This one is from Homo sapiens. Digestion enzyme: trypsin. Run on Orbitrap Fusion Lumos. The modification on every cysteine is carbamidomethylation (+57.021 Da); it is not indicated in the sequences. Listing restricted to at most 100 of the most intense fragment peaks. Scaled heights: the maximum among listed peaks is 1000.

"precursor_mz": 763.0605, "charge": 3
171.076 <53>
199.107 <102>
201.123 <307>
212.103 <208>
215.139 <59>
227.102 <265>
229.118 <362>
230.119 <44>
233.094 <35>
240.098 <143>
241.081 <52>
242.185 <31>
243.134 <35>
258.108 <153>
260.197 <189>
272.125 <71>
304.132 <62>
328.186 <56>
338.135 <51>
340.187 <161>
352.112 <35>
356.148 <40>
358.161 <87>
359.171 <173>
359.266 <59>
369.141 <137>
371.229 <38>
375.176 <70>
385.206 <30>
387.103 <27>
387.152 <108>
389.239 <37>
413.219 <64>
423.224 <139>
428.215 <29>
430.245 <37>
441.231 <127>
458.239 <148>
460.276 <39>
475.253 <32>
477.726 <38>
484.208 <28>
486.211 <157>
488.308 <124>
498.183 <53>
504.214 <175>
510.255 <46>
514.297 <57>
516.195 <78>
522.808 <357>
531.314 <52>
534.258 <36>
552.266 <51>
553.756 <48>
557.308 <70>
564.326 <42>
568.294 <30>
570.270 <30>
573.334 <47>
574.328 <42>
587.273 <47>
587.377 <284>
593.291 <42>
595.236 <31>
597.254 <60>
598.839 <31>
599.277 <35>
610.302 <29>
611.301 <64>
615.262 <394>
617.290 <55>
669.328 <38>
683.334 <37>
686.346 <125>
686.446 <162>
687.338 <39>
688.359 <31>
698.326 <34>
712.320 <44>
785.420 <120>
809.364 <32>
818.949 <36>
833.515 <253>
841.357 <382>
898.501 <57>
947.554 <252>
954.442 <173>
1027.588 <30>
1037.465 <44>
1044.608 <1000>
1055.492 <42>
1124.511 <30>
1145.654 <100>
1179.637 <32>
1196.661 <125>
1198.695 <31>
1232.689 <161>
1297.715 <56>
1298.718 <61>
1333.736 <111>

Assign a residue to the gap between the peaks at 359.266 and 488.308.
They sit 129.042 apart, and that matches glutamate (E) (residue mass 129.043).

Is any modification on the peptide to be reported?
No, nothing to report.

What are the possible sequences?
VEEQEPELTSTPNFVVEVIK
Confidence: 0.99

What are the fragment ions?
m/z 260.197: y2
m/z 359.266: y3
m/z 488.308: y4
m/z 587.377: y5
m/z 686.446: y6
m/z 833.515: y7
m/z 947.554: y8
m/z 1044.608: y9
m/z 522.808: y9++
m/z 1145.654: y10
m/z 573.334: y10++
m/z 1232.689: y11
m/z 1333.736: y12
m/z 229.118: b2
m/z 358.161: b3
m/z 615.262: b5
m/z 712.320: b6
m/z 841.357: b7
m/z 954.442: b8
m/z 1055.492: b9
m/z 242.185: y2-H2O
m/z 1027.588: y9-NH3
m/z 514.297: y9-NH3++
m/z 564.326: y10-H2O++
m/z 597.254: b5-H2O
m/z 1124.511: b10-H2O
m/z 201.123: a2
m/z 199.107: TP internal
m/z 212.103: PN internal
m/z 215.139: LT internal
m/z 227.102: EP internal
m/z 240.098: EQ-H2O internal
m/z 243.134: EL internal
m/z 258.108: EQ internal
m/z 328.186: VVE internal
m/z 338.135: EPE-H2O internal
m/z 340.187: PEL internal
m/z 356.148: EPE internal
m/z 359.171: PNF internal
m/z 369.141: EEQ-H2O internal
m/z 387.152: EEQ internal
m/z 441.231: PELT internal
m/z 458.239: PNFV internal
m/z 475.253: FVVE internal
m/z 516.195: EEQE internal
m/z 557.308: PNFVV internal
m/z 686.346: PNFVVE internal
m/z 230.119: b2 isotope

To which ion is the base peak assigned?
You are looking at y9 at m/z 1044.608, which corresponds to the last 9 residues (PNFVVEVIK), charge 1+.

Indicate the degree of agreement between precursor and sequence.
The calculated m/z equals 763.0616; accordingly, the error equals -1.5 ppm.

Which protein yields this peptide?
Complement component 1 Q subcomponent-binding protein, mitochondrial (C1QBP, Q07021), residues 155 to 174.

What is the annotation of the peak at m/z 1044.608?
m/z 1044.608 is assigned as y9, that is, the last 9 residues (PNFVVEVIK), charge 1+.